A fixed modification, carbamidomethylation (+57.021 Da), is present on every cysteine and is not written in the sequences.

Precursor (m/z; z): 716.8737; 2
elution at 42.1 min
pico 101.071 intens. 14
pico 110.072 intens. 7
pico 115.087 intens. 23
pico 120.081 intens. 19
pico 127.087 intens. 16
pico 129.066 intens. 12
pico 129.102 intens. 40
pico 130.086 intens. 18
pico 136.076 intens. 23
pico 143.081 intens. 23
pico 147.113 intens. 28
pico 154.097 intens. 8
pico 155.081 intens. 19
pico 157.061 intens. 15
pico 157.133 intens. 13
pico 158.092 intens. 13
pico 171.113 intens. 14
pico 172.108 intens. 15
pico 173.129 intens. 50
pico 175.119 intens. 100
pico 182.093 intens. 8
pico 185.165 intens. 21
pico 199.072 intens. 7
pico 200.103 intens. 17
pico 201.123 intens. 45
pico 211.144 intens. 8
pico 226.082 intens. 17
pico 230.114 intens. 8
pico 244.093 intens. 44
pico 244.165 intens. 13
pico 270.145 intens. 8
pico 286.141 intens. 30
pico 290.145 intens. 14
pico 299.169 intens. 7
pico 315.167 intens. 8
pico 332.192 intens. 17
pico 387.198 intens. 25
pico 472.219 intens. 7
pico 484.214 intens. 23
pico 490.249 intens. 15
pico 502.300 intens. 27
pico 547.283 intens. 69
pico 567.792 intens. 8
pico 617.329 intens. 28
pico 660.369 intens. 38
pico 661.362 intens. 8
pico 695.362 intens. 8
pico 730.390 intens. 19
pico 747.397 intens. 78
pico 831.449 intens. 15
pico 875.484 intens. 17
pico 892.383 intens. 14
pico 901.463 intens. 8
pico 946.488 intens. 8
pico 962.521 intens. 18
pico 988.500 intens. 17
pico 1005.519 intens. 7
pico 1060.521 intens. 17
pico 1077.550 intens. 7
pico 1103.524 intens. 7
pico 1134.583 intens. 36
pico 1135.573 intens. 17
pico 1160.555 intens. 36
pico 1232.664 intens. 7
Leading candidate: [+43.0058]-AALGDSKSLGSLDR, moderate
Fragment assignments:
m/z 158.092: a2
m/z 175.119: y1
m/z 286.141: int. LGD
m/z 290.145: y2
m/z 299.169: b3
m/z 387.198: b8++
m/z 547.283: y5
m/z 567.792: y11++
m/z 660.369: y6
m/z 747.397: y7
m/z 875.484: y8
m/z 962.521: y9
m/z 1060.521: y10-NH3
m/z 1077.550: y10
m/z 1134.583: y11

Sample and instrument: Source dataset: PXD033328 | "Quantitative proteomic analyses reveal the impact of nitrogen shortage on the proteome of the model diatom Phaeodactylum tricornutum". Sample source (organism): Phaeodactylum tricornutum. Recorded for this sample: strain: Pt1 CCMP2561; material: cells; time: 7 days. The enzyme used for digestion was trypsin. Precursors were fragmented using HCD; instrument: Q Exactive HF.